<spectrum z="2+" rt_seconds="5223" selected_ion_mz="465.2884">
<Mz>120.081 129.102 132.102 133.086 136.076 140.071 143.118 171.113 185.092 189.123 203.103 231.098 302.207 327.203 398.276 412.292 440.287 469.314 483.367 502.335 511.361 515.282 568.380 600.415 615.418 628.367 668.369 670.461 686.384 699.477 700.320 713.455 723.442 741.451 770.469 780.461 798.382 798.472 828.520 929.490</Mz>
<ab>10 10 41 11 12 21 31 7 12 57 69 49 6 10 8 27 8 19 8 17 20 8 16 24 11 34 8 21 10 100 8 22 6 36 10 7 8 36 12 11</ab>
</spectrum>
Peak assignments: 132.102 = y1, 189.123 = y2, 302.207 = y3, 699.477 = y7, 828.520 = y8, 231.098 = b2, 515.282 = b5, 628.367 = b6, 741.451 = b7, 798.472 = b8, 171.113 = y2-H2O, 723.442 = b7-H2O, 780.461 = b8-H2O, 203.103 = a2, 713.455 = a7, 398.276 = int. VKGL, 412.292 = int. KGLL
Shortlist:
1. TEVKGLLGL (secure)
Formula: C42H76N10O13 | Monoisotopic mass: 928.5593 Da | From protein: Placenta-specific protein 9 (PLAC9, Q5JTB6) | Organism: Homo sapiens

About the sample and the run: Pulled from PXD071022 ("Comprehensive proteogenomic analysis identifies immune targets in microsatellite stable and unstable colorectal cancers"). Biological source: Homo sapiens. Sample details: material: primary tumor tissue (large intestine); clinical group: colorectal adenocarcinoma; extract: HLA class I peptides (W6/32 immunoprecipitation). Measurement was carried out with no protease digestion. The mass spectrometer was Orbitrap Ascend.